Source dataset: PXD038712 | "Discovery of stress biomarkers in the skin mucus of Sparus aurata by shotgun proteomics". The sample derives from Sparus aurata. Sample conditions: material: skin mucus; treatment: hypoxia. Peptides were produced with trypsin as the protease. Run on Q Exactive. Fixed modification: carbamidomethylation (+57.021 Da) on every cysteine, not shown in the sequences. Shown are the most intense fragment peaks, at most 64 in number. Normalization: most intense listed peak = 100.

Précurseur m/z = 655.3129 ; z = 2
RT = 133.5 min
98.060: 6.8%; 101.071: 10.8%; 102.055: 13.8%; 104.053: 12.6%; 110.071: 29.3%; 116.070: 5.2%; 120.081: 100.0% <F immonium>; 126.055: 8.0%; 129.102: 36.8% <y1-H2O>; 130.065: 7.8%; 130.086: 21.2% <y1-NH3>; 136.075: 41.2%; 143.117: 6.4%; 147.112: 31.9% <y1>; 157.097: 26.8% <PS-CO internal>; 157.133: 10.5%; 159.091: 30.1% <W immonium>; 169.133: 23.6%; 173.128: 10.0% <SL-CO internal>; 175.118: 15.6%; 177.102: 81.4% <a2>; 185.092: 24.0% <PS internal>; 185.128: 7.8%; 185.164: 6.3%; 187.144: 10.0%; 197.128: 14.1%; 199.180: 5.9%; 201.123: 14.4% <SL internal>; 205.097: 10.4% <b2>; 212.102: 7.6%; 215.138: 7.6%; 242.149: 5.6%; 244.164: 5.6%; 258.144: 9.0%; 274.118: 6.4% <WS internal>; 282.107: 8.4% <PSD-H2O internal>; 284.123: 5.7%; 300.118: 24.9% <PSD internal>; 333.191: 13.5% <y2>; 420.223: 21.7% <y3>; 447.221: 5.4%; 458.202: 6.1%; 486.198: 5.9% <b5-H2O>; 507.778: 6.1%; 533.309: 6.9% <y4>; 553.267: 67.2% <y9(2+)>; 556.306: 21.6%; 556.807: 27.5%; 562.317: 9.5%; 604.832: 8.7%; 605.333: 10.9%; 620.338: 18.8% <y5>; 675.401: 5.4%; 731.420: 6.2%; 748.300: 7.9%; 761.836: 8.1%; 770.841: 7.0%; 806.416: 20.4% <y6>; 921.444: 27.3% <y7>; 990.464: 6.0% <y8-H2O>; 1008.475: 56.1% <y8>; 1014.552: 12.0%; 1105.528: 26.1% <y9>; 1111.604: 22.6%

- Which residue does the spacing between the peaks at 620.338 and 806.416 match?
  They sit 186.078 apart, and that matches tryptophan (W) (residue mass 186.079).

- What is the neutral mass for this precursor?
  Multiplying (m/z − 1.00728) by 2 gives a neutral mass of 1308.611 Da.

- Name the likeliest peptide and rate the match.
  {"GFPSDWSLSWK": 0.99}

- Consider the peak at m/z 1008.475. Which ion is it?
  m/z 1008.475 is y8: the last 8 residues (SDWSLSWK), charge 1+.

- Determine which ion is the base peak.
  Identity of m/z 120.081: F immonium - the immonium ion of phenylalanine.